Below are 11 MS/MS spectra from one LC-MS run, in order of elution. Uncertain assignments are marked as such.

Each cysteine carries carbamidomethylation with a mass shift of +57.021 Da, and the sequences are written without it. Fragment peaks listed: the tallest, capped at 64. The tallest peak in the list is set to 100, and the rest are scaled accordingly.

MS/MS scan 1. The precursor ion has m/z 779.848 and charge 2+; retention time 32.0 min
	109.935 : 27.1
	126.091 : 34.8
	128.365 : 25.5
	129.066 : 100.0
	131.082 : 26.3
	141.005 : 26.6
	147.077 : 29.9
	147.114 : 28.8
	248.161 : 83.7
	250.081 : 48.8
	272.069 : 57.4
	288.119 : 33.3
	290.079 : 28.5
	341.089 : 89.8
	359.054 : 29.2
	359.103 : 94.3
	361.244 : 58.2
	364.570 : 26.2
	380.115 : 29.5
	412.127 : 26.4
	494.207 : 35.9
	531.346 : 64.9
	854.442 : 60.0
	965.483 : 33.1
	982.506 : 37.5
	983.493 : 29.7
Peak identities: 147.114 = y(1); 248.161 = y(2); 361.244 = y(3); 531.346 = y(4); 854.442 = y(6); 982.506 = y(7); 290.079 = b(2); 965.483 = y(7)-NH3; 272.069 = b(2)-H2O; 359.103 = b(3)-H2O; 288.119 = int SAE; 494.207 = int CYK(+42.01); 126.091 = imm. K(ac)-NH3
Best match: ECSAEQCYK(+42.01)ITK
Conf.: 0.99
Mods: acetylation on K9
Chemical formula: C64H103N17O24S2
Monoisotopic mass: 1557.6803 Da
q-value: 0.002

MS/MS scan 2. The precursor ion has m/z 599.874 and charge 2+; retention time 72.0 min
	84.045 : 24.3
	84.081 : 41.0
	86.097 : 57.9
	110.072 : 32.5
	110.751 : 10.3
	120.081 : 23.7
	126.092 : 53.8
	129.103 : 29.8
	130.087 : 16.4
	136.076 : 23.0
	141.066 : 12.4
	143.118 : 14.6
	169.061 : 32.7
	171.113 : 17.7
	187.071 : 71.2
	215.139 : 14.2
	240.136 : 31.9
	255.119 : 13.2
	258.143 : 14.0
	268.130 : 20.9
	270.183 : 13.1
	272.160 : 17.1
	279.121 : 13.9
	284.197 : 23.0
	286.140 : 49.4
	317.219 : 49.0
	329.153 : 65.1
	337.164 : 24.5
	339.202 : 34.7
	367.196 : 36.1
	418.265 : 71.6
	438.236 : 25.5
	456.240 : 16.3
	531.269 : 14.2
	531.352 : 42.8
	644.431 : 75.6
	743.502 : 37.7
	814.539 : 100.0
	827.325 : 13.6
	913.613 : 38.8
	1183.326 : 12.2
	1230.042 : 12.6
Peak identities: 317.219 = y(2); 418.265 = y(3); 531.352 = y(4); 644.431 = y(5); 743.502 = y(6); 814.539 = y(7); 913.613 = y(8); 187.071 = b(2); 286.140 = b(3); 456.240 = b(5); 129.103 = y(1)-H2O; 130.087 = y(1)-NH3; 169.061 = b(2)-H2O; 268.130 = b(3)-H2O; 367.196 = b(4)-H2O; 438.236 = b(5)-H2O; 258.143 = a(3); 171.113 = int VA; 215.139 = int LT; 270.183 = int VVA; 272.160 = int TK(+42.01); 284.197 = int AVL; 84.045 = imm. E-H2O; 84.081 = imm. K-NH3; 86.097 = imm. L/I; 126.092 = imm. K(ac)-NH3; 143.118 = imm. K(ac)
Best match: EGVVAVLLTK(+42.01)K
Conf.: 0.98
Mods: acetylation on K10
Chemical formula: C55H99N13O16
Monoisotopic mass: 1197.7333 Da
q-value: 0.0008

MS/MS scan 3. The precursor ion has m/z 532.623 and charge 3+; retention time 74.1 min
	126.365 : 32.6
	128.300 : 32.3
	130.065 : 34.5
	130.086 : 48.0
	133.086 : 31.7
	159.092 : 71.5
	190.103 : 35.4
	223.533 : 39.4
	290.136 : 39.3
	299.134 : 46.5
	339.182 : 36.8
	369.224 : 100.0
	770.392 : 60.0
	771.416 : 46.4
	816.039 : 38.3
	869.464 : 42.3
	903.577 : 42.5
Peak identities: 369.224 = y(3); 770.392 = y(6); 869.464 = y(7); 299.134 = int PNS; 159.092 = imm. W
Best match: TTPNSLLVSWQPPR
Conf.: 0.60

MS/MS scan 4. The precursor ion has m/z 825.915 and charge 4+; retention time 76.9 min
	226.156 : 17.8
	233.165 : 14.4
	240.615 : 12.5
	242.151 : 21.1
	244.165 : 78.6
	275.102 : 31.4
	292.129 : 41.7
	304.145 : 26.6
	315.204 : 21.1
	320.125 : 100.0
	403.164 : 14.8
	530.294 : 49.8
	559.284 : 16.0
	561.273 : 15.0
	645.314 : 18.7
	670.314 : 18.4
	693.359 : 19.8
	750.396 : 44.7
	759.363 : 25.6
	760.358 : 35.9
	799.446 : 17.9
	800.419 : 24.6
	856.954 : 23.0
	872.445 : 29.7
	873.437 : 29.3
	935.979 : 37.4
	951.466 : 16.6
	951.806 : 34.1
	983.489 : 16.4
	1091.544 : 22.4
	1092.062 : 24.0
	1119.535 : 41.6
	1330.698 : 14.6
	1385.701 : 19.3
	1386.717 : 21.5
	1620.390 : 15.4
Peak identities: 244.165 = y(2); 315.204 = y(3); 530.294 = y(5); 645.314 = y(6); 759.363 = y(7); 872.445 = y(8); 1385.701 = y(13); 693.359 = y(13)²⁺; 799.446 = y(15)²⁺; 1091.544 = y(21)²⁺; 320.125 = b(3); 561.273 = b(5); 1119.535 = b(10); 226.156 = y(2)-H2O; 292.129 = a(3); 242.151 = int IQ
Best match: N(+0.98)GFIQSLKDDPSQSANVLGEAQKLNDSQAPK
Conf.: 0.90
Mods: deamidation on N1
Chemical formula: C140H226N40O52
Monoisotopic mass: 3299.6270 Da

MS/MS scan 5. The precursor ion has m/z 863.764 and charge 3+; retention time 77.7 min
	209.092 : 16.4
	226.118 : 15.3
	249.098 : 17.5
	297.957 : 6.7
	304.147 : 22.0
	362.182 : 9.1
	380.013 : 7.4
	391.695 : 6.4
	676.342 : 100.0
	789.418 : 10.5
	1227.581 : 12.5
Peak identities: 676.342 = y(6); 789.418 = y(7); 1227.581 = y(11); 226.118 = b(2)-H2O
Best match: DKGEYTLVVK(+42.01)WGDEHIPGSPYR via the M+1 peak
Conf.: 0.35
Other contenders: DK(+42.01)GEYTLVVKWGDEHIPGSPYR via the M+1 peak - 0.25

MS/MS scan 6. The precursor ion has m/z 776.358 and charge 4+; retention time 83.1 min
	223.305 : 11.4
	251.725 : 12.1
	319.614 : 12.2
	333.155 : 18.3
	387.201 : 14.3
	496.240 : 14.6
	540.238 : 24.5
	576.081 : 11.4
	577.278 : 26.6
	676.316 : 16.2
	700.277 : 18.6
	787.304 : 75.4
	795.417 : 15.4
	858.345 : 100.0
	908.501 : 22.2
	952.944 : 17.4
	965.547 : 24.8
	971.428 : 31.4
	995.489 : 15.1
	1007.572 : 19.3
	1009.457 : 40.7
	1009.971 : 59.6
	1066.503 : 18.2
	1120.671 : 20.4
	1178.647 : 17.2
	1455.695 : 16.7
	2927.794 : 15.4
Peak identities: 540.238 = y(4); 700.277 = y(5); 787.304 = y(6); 858.345 = y(7); 971.428 = y(8); 577.278 = b(6); 496.240 = b(9)²⁺; 952.944 = b(17)²⁺; 1009.971 = b(18)²⁺; 1066.503 = b(19)²⁺; 676.316 = int PMYGNI
Best match: GHEGPVWQ(+0.98)VAWAHPMYGNILASCSYDR
Conf.: 0.55
Other contenders: GHEGPVWQVAWAHPMYGNILASCSYDR via the M+1 peak - 0.15; GHEGPVWQVAWAHPMYGN(+0.98)ILASCSYDR - 0.10

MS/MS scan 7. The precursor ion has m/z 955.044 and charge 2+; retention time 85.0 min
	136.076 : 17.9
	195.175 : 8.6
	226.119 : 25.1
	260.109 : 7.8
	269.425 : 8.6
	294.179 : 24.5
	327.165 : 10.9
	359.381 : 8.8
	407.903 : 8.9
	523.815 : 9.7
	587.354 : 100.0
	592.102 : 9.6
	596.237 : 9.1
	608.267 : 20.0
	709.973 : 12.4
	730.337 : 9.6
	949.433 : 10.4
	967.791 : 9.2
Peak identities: 294.179 = y(2); 587.354 = y(5); 226.119 = b(2); 327.165 = b(3)
Best match: PQTTLEQLQK(+42.01)LPPVFK
Conf.: 0.85
Mods: acetylation on K10
Chemical formula: C89H145N21O25
Monoisotopic mass: 1908.0720 Da
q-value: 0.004

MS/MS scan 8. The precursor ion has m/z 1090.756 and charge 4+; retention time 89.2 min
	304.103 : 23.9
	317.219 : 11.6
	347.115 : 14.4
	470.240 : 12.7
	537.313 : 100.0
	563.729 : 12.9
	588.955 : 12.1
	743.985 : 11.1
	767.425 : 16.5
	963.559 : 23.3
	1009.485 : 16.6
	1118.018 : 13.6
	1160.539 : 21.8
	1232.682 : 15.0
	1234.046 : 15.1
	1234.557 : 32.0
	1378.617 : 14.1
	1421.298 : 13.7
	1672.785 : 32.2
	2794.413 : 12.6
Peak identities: 317.219 = y(3); 1378.617 = y(14); 1009.485 = y(20)²⁺; 1234.557 = y(24)²⁺
Best match: LTKPIVCWCIGTCATMFSSEVQFGHAGACAN(+0.98)QASETAVAK
Conf.: 0.30
Other contenders: LTKPIVCWCIGTCATMFSSEVQFGHAGACANQ(+0.98)ASETAVAK - 0.15

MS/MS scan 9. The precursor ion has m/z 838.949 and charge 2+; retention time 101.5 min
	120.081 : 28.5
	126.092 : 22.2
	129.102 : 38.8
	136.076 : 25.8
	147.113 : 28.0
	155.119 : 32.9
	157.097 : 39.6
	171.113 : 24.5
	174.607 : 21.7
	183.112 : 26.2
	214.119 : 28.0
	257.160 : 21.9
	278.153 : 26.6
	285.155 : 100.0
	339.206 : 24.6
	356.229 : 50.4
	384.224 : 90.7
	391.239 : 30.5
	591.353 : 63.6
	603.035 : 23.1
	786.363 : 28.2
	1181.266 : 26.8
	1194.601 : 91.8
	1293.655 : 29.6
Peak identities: 147.113 = y(1); 278.153 = y(2); 391.239 = y(3); 591.353 = y(5); 1194.601 = y(11); 157.097 = b(2); 384.224 = b(5); 129.102 = a(2); 356.229 = a(5); 171.113 = int AV; 214.119 = int GVG; 285.155 = int GVGA
Best match: VGVGAVGMACAISILMK
Conf.: 0.90
Mods: only the fixed ones
Chemical formula: C72H129N19O20S3
Monoisotopic mass: 1675.8823 Da
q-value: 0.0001

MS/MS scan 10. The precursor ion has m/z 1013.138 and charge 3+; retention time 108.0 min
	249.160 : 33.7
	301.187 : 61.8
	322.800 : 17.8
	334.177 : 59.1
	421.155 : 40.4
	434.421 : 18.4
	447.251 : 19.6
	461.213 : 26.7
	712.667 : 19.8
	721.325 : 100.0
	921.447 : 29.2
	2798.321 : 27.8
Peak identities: 301.187 = y(3); 461.213 = y(4); 721.325 = y(6); 921.447 = y(8); 334.177 = b(3); 249.160 = a(2); 421.155 = int PYC
Best match: YLGIPGDK(+42.01)EYCISSDDLFSLPYCPGK via the M+1 peak
Conf.: 0.60

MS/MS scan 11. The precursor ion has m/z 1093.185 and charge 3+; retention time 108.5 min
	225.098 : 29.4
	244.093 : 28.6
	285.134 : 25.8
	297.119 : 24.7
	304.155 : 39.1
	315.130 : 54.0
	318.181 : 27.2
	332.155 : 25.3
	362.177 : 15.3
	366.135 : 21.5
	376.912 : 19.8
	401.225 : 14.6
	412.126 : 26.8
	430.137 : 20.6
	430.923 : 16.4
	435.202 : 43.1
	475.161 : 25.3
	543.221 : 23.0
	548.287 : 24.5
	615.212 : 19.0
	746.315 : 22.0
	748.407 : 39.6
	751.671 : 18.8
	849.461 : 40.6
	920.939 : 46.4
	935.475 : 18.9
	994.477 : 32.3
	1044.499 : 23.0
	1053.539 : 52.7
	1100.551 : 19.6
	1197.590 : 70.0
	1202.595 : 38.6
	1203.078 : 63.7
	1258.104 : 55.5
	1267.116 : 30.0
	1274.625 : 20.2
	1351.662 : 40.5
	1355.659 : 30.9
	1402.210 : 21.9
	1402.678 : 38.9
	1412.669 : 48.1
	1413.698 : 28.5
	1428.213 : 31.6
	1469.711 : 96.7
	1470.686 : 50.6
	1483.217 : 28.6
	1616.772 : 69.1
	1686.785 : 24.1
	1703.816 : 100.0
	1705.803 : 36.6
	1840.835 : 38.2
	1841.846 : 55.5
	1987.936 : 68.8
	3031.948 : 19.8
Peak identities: 435.202 = y(3); 548.287 = y(4); 748.407 = y(6); 849.461 = y(7); 1053.539 = y(9); 1197.590 = y(11); 1355.659 = y(13); 1412.669 = y(14); 1469.711 = y(15); 1616.772 = y(16); 1703.816 = y(17); 1840.835 = y(18); 920.939 = y(18)²⁺; 1987.936 = y(19); 994.477 = y(19)²⁺; 1100.551 = y(21)²⁺; 1202.595 = y(23)²⁺; 1351.662 = y(26)²⁺; 1402.210 = y(27)²⁺; 315.130 = b(3); 475.161 = b(4); 746.315 = b(7); 1686.785 = y(17)-NH3; 1258.104 = y(24)-NH3²⁺; 297.119 = b(3)-H2O; 615.212 = b(6)-H2O; 225.098 = int HS; 244.093 = int DQ; 285.134 = int FH; 318.181 = int GFL; 1841.846 = y(18) isotope
Best match: ADQCTGLQGFLVFHSFGGGTGSGFTSLLMER
Conf.: 0.99
Mods: only the fixed ones
Chemical formula: C144H217N39O45S2
Monoisotopic mass: 3276.5332 Da
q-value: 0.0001

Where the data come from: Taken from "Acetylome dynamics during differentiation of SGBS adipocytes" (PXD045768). Derived from Homo sapiens. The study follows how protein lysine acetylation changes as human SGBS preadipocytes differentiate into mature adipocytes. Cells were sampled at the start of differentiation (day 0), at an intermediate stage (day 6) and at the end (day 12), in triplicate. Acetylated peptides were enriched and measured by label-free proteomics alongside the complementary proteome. Urea lysis, reduction/alkylation, tryptic digestion, acetyl-lysine peptide immunoaffinity enrichment (PTMScan); label-free nanoLC C18 170 min gradient, Q Exactive HF positive-mode DDA top 10. Sample details: strain: SGBS; material: differentiating adipocytes (cells); treatment: adipogenic differentiation; extract: acetyl-lysine immunoaffinity enriched peptides. Proteins were subjected to digestion with trypsin. These spectra were measured on Q Exactive HF.